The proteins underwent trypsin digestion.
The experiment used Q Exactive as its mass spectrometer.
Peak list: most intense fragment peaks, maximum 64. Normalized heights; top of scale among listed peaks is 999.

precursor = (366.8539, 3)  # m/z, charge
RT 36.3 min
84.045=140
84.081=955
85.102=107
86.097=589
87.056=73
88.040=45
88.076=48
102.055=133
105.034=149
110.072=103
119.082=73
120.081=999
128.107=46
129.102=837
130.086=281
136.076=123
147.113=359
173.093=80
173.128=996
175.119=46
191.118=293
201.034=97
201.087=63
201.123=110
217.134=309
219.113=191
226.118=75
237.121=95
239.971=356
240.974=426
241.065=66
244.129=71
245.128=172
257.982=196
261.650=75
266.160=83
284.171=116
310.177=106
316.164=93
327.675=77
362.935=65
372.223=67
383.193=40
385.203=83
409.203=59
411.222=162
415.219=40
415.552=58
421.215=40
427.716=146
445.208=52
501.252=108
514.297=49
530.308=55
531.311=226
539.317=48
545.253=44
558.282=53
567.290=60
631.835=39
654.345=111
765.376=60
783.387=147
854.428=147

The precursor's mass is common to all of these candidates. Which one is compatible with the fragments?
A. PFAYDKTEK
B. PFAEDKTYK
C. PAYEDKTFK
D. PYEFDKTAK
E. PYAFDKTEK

Answer: B
b and y ions that find a matching peak: 7 for A, 13 for B, 2 for C, 2 for D and 2 for E.

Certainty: 99%
Explained peaks: 147.11 -> y(1), 310.18 -> y(2), 411.22 -> y(3), 539.32 -> y(4), 654.35 -> y(5), 327.68 -> y(5)^2, 783.39 -> y(6), 854.43 -> y(7), 427.72 -> y(7)^2, 501.25 -> y(8)^2, 245.13 -> b(2), 316.16 -> b(3), 445.21 -> b(4), 129.10 -> y(1)-18, 130.09 -> y(1)-17, 261.65 -> y(4)-17^2, 765.38 -> y(6)-18, 383.19 -> y(6)-18^2, 217.13 -> a(2), 84.05 -> immonium E-18, 84.08 -> immonium K-17, 88.04 -> immonium D, 102.06 -> immonium E, 120.08 -> immonium F, 136.08 -> immonium Y